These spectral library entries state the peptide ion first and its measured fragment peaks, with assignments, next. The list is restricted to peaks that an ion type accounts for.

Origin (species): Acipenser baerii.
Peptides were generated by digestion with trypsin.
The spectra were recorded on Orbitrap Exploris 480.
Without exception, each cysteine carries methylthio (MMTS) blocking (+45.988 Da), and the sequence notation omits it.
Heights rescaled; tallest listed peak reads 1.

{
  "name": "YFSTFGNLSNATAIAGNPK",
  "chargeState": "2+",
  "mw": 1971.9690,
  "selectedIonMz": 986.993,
  "peaks": {"120.081": [0.20, "imm(F)"],"136.076": [0.30, "imm(Y)"],"147.111": [0.08, "y1"],"244.162": [0.28, "y2"],"283.143": [0.33, "a2"],"311.141": [0.26, "b2"],"358.202": [0.07, "y3"],"380.160": [0.06, "b3-H2O"],"415.231": [0.18, "y4"],"481.211": [0.15, "b4-H2O"],"486.268": [0.37, "y5"],"599.348": [0.16, "y6"],"670.395": [0.15, "y7"],"771.451": [0.23, "y8"],"800.333": [0.06, "b7-NH3"],"817.357": [0.06, "b7"],"842.476": [0.20, "y9"],"913.424": [0.07, "b8-NH3"],"930.431": [0.11, "b8"],"956.519": [0.33, "y10"],"1026.530": [0.07, "y11-NH3"],"1043.549": [1.00, "y11"],"1156.640": [0.33, "y12"],"1270.676": [0.26, "y13"],"1310.682": [0.11, "y14-NH3"],"1327.698": [0.85, "y14"],"1474.767": [0.40, "y15"],"1575.809": [0.12, "y16"],"1645.827": [0.06, "y17-NH3"]}
}
Est. probability: 99%

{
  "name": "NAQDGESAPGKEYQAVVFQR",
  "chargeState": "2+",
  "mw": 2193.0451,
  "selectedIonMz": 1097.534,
  "peaks": {"158.092": [0.04, "a2"],"175.119": [0.10, "y1"],"244.093": [0.03, "int(QD)"],"314.147": [0.03, "b3"],"450.250": [0.07, "y3"],"549.313": [0.07, "y4"],"755.297": [0.06, "b8-H2O"],"1010.537": [0.12, "y8"],"1139.585": [0.14, "y9"],"1421.752": [1.00, "y12"],"1492.786": [0.11, "y13"],"1579.825": [0.16, "y14"],"1765.883": [0.12, "y16"]}
}
Est. probability: 99%

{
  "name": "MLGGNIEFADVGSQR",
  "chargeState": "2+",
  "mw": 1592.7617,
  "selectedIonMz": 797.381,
  "peaks": {"120.081": [1.00, "imm(F)"],"447.233": [0.13, "y4"],"456.193": [0.11, "b5-NH3"],"546.302": [0.41, "y5"],"661.322": [0.15, "y6"],"732.360": [0.38, "y7"],"879.433": [0.51, "y8"],"1008.474": [0.93, "y9"],"1349.651": [0.54, "y13"]}
}
Est. probability: 90%